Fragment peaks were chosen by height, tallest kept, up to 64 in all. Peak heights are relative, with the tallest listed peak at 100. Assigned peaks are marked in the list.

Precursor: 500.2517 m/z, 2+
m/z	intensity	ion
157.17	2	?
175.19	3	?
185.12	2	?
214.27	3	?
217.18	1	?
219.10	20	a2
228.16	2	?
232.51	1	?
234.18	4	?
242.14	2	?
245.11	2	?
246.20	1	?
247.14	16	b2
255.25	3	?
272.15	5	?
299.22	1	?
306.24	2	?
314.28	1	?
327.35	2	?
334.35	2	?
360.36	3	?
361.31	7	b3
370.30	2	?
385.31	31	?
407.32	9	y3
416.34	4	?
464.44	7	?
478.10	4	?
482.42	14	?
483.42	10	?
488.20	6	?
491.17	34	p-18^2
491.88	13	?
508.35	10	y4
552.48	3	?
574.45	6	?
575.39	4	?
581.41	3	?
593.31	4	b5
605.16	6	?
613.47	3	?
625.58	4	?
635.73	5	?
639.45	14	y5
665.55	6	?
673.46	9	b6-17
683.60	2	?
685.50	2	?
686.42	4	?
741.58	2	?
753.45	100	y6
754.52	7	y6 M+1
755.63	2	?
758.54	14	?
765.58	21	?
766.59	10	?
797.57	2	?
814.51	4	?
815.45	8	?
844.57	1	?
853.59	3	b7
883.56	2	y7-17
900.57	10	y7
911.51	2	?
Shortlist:
* VFNMTPYK (prob. 0.99)
Mods: none
Elemental formula: C47H70N10O12S
Calculated monoisotopic mass: 998.4895 Da
Intensity explained: 49%
Bonds covered: 6 of 7
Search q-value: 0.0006
Protein match: Protein translocase subunit SecA 1 (secA1, A6QF62)
Location: 82-89
Protein's organism: Staphylococcus aureus
Observed mass: 998.489 Da
Residues the ladder does not order: P6-Y7

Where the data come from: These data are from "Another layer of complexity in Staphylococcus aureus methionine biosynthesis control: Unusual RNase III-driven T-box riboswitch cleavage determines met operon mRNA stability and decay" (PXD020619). The material is from Staphylococcus aureus subsp. aureus str. Newman. Conditions of this sample: strain: Newman; material: cells; medium: chemically defined medium without methionine; treatment: methionine addition after methionine deprivation; dose: 10 mM methionine. Protease used: trypsin. Low-resolution MS/MS; allow 0.5 m/z on fragment masses.